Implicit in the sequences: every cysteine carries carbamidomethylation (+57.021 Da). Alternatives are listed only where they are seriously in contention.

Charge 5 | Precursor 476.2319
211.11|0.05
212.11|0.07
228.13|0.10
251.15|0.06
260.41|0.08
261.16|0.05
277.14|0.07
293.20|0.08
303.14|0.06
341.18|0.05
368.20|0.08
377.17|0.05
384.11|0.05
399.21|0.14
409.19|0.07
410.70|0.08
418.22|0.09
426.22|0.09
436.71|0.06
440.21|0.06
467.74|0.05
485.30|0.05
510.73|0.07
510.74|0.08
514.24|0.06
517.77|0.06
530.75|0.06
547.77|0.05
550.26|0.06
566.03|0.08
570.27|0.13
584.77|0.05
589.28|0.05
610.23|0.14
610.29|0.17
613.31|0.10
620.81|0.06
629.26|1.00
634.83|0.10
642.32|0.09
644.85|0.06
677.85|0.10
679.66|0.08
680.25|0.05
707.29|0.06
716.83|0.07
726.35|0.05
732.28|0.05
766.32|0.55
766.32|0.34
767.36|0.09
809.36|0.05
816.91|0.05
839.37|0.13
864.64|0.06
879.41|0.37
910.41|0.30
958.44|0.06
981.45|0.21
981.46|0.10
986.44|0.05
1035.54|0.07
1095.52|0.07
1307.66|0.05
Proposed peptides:
#1 VQASYYRPGDFLTLHDDSHR, 90%
PTMs: none
Elemental formula: C105H153N31O33
Calculated monoisotopic mass: 2376.1247 Da
Precursor error: -0.7 ppm
Share of listed intensity explained: 39%
Backbone bonds with an ion: 8 of 19
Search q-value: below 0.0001
Measured neutral mass: 2376.123 Da
Residues whose order the peaks leave open: V1-Q2, A3-Y5, Y6-D10, F11-T13, S18-R20
Fragment assignments:
399.21  y3 +SHR
514.24  y4 +D
629.26  y5 +D
766.32  y6 +H
879.41  y7 +L
440.21  y7++
620.81  y10++ +FLT
610.29  y15+++
228.13  b2 +VQ
211.11  b2-NH3
368.20  b4-H2O
981.45  b17-NH3++
570.27  internal SYYR

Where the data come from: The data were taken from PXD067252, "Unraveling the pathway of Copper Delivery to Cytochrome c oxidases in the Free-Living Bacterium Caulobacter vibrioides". The specimen is from Caulobacter vibrioides NA1000. Sample conditions: strain: NA1000; material: whole cells. The protein sample was treated with trypsin for digestion. Instrument for these spectra: timsTOF Pro.